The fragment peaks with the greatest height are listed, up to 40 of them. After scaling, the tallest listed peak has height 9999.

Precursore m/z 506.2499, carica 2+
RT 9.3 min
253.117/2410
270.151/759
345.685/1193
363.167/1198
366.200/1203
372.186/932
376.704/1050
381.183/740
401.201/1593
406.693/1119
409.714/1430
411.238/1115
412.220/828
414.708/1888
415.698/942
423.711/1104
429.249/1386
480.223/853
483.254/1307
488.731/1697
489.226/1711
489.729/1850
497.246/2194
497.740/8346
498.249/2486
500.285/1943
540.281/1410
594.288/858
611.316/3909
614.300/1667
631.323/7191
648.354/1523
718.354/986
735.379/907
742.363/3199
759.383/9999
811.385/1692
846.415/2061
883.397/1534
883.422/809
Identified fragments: 253.117: y2 +SF | 883.397: y8 | 429.249: b4 | 500.285: b5 +A | 631.323: b6 +M | 759.383: b7 +Q | 846.415: b8 +S | 423.711: b8²⁺ | 363.167: y3-H2O | 411.238: b4-H2O | 412.220: b4-NH3 | 483.254: b5-NH3 | 614.300: b6-NH3 | 742.363: b7-NH3 | 414.708: b8-H2O²⁺ | 497.246: parent-H2O²⁺ | 497.740: parent-NH3²⁺ | 372.186: internal GKDA
Interpretation: KGKDAMQSF, probability 0.99
Modified residues: none | Chemical formula: C43H70N12O14S | Monoisotopic mass: 1010.4855 Da | Precursor error: -0.3 ppm | Explained intensity: 62% | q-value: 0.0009 | Protein: WW domain-binding protein 2 (Wbp2, P97765) | Location: 62-70 | Measured neutral mass: 1010.485 Da | Order not shown by the fragments: G2-D4

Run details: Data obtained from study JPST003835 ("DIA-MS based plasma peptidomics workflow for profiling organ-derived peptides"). The sample derives from Mus musculus. Conditions of this sample: material: plasma; extract: endogenous peptide extract. Enzyme field: none; sample not digested. Tandem mass spectra were obtained on timsTOF HT.